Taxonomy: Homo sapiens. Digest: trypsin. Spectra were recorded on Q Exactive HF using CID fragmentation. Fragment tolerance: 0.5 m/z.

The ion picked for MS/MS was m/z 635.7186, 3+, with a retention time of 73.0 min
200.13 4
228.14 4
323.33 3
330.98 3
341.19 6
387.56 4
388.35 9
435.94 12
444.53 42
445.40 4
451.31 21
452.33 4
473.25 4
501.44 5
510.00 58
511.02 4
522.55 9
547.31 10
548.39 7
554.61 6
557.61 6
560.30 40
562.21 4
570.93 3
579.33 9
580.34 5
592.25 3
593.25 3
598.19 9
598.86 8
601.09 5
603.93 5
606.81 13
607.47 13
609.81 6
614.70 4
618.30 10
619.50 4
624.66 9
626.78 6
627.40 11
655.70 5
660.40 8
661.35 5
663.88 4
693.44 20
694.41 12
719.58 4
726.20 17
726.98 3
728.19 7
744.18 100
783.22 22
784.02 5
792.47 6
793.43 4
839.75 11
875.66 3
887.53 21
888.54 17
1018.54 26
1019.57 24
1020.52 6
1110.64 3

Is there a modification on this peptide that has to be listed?
Yes, modified as follows: a TMTpro tag on K5 and a TMTpro tag on K11.

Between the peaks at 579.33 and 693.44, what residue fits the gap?
A gap of 114.11 fits asparagine (N), residue mass 114.04.

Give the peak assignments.
m/z 451.31: y1
m/z 579.33: y2
m/z 693.44: y3
m/z 792.47: y4
m/z 1018.54: y6
m/z 510.00: y6^2
m/z 726.20: y7^2
m/z 783.22: y8^2
m/z 522.55: y8^3
m/z 839.75: y9^2
m/z 560.30: y9^3
m/z 228.14: b2
m/z 341.19: b3
m/z 887.53: b5
m/z 444.53: b5^2
m/z 606.81: b8^2
m/z 663.88: b9^2
m/z 200.13: a2

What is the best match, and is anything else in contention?
NILNK[+304.2071]PEVNQK[+304.2071] - near certain